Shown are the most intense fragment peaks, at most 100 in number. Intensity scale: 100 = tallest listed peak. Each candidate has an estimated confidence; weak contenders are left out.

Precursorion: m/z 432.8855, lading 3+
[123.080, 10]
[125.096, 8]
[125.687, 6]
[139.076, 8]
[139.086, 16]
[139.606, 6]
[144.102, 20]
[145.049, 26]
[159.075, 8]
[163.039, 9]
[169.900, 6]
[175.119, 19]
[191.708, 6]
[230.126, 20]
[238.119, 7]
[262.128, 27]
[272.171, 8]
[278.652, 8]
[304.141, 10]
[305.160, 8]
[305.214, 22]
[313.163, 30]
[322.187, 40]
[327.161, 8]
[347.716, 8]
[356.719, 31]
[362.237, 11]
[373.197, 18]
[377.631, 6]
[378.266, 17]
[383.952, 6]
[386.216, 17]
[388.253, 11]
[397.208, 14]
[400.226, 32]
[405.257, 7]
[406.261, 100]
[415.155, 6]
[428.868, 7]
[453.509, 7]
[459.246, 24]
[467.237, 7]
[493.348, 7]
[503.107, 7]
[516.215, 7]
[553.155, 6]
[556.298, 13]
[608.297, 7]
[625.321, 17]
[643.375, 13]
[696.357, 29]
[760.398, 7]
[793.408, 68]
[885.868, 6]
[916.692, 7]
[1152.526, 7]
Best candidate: [+304.2071]-TPAS[+79.9663]PHFR - confident
Mods: a TMTpro tag on the N-terminus and phosphorylation on S4 | Calculated monoisotopic mass: 1295.6348 Da | Error: -0.1 ppm | Explained intensity: 55% | Cleavages seen: 5 of 7 | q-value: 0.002 | Protein: Isoform PML-5 of Protein PML (PML, P29590-2) | Position in protein: 580-587 | Measured neutral mass: 1295.635 Da
Ions assigned: 175.119 y1, 322.187 y2, 459.246 y3, 230.126 y3^2+, 556.298 y4, 278.652 y4^2+, 406.261 b1, 305.160 y2-NH3, 625.321 y5-H3PO4, 313.163 y5-H3PO4^2+, 696.357 y6-H3PO4, 793.408 y7-H3PO4, 397.208 y7-H3PO4^2+, 643.375 b4-H3PO4, 378.266 a1, 400.226 precursor-H3PO4^3+, 305.214 tag ion

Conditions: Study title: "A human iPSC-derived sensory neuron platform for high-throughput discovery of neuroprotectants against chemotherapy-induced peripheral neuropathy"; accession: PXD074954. Sample species: Homo sapiens. The study builds a human iPSC-derived sensory neuron model of paclitaxel-induced axon degeneration and screens kinase inhibitors for neuroprotection, identifying STE20 kinases (MAP4K4, MINK1, TNIK) as targets. This dataset holds the 24 high-pH reversed-phase fractions of one TMTpro 18plex phosphoproteome multiplex, in which the compared conditions are mixed within each run. Recorded for this sample: run type: fraction series; extract: Fe-NTA phosphopeptide enrichment; fraction: 15. enzyme=trypsin. Spectra were acquired by HCD fragmentation; the instrument was Orbitrap Ascend.